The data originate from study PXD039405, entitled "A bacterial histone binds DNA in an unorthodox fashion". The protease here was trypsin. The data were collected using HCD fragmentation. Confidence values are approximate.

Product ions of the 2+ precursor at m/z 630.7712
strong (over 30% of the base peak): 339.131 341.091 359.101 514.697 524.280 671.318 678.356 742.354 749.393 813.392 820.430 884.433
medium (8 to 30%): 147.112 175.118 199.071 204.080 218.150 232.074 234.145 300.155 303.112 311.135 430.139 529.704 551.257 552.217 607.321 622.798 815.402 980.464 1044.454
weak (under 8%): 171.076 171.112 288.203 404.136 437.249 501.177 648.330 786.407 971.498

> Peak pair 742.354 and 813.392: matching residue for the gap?
Here the gap is 71.038, a match for alanine (A) with its residue mass of 71.037.

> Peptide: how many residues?
It has 11 residues.

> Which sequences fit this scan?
{"ESC(+57.02)AAAM(+15.99)SYVR": 0.99}

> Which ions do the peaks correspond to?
[(175.118, "y1"), (437.249, "y3"), (524.280, "y4"), (671.318, "y5"), (742.354, "y6"), (813.392, "y7"), (884.433, "y8"), (1044.454, "y9"), (607.321, "y5-CH4SO"), (678.356, "y6-CH4SO"), (749.393, "y7-CH4SO"), (820.430, "y8-CH4SO"), (980.464, "y9-CH4SO"), (199.071, "b2-H2O"), (359.101, "b3-H2O"), (430.139, "b4-H2O"), (501.177, "b5-H2O"), (204.080, "internal-C(+57.02)A-CO"), (232.074, "internal-C(+57.02)A"), (303.112, "internal-C(+57.02)AA")]

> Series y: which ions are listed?
y1, y3, y4, y5, y6, y7, y8 and y9.